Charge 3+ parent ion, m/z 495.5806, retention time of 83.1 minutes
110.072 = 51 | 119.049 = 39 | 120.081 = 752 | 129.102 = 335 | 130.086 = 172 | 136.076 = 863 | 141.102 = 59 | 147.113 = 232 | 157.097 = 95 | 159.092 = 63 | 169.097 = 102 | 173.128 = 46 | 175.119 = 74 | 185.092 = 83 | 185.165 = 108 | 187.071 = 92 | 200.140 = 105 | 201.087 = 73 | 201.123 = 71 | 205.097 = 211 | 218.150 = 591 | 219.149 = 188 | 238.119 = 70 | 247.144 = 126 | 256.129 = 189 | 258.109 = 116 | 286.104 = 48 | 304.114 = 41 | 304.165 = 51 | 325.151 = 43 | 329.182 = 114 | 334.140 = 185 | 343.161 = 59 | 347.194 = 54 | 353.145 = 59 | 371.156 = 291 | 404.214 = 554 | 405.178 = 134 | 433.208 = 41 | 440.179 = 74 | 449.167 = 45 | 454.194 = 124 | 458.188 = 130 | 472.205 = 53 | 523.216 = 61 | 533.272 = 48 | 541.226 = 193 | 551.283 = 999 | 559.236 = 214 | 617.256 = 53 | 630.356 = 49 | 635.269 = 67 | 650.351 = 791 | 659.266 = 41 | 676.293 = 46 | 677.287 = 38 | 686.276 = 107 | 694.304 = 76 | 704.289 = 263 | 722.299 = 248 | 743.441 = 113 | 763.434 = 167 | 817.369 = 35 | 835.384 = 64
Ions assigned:
147.113 y1
218.150 y2
347.194 y3
404.214 y4
551.283 y5
650.351 y6
763.434 y7
185.092 b2
256.129 b3
343.161 b4
458.188 b5
559.236 b6
722.299 b7
835.384 b8
129.102 y1-18
130.086 y1-17
200.140 y2-18
201.123 y2-17
329.182 y3-18
533.272 y5-18
238.119 b3-18
325.151 b4-18
440.179 b5-18
541.226 b6-18
704.289 b7-18
817.369 b8-18
157.097 a2
694.304 a7
141.102 internal-PA-28
169.097 internal-PA
187.071 internal-GE
201.087 internal-EA
205.097 internal-FG
219.149 internal-VF-28
247.144 internal-VF
258.109 internal-GEA
286.104 internal-SDT-18
304.114 internal-SDT
304.165 internal-VFG
334.140 internal-FGE
371.156 internal-PASD
405.178 internal-FGEA
433.208 internal-VFGE
472.205 internal-PASDT
635.269 internal-PASDTY
120.081 imm. F
136.076 imm. Y
ID: SPASDTYIVFGEAK 0.98
Modifications: none; Molecular formula: C67H101N15O23; Calculated monoisotopic mass: 1483.7195 Da; Precursor error: +0.3 ppm; Protein match: NAC-A/B domain-containing protein (naca, A0A8P4KR15); Position in protein: 677-690; Observed mass: 1483.720 Da; Order not fixed by the main ion series: S1-P2

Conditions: In terms of species, the sample is from Dicentrarchus labrax. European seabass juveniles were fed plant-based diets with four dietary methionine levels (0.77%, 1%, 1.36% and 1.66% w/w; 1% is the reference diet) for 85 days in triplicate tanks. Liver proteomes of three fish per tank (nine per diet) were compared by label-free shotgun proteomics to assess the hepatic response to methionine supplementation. Sample details: material: liver; time: 85 days of feeding. Digestion: trypsin. The experiment used Q Exactive as its mass spectrometer.